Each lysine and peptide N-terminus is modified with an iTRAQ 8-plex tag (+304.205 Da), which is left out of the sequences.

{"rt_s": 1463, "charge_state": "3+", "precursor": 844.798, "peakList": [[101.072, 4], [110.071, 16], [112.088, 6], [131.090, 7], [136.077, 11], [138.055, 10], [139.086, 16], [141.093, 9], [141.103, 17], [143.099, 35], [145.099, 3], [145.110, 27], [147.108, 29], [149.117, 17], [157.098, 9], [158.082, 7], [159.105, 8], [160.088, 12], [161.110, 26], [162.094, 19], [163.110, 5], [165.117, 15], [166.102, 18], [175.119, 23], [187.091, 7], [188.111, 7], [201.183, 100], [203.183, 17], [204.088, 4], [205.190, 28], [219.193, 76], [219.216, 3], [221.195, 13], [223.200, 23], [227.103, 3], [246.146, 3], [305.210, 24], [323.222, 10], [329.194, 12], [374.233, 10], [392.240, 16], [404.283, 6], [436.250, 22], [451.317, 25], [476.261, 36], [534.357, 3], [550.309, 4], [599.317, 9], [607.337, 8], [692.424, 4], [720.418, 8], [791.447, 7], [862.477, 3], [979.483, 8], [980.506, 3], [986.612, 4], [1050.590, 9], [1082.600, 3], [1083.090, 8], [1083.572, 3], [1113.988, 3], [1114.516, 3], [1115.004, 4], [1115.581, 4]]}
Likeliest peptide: SGTGIAAM(+15.99)SVMRPELIM(+15.99)K
Conf.: 45%
Alternatives: SGTGIAAMSVM(+15.99)RPELIM(+15.99)K (confidence 40%)
Observed mass: 2531.372 Da
Explained peaks (top candidate): y1 (451.317) | tag ion (305.210) | b1 (392.240) | y6 (1050.590) | b5 (720.418) | b4 (607.337) | b6 (791.447) | b3 (550.309) | y6-CH4SO (986.612) | b7 (862.477)

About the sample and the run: Organism: Acanthochromis polyacanthus. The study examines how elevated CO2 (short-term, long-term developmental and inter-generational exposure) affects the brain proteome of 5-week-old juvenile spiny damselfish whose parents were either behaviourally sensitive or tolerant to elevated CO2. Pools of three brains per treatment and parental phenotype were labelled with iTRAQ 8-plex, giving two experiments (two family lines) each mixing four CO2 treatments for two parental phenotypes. Conditions of this sample: material: whole brain; time: juvenile, 5 weeks old; extract: protein, tryptic peptides, SCX fractionated; mixed channels: control and elevated CO2 (short-term, long-term, inter-generational) for sensitive and tolerant parental phenotypes. The protease used was trypsin. Note that the instrument was Q Exactive HF.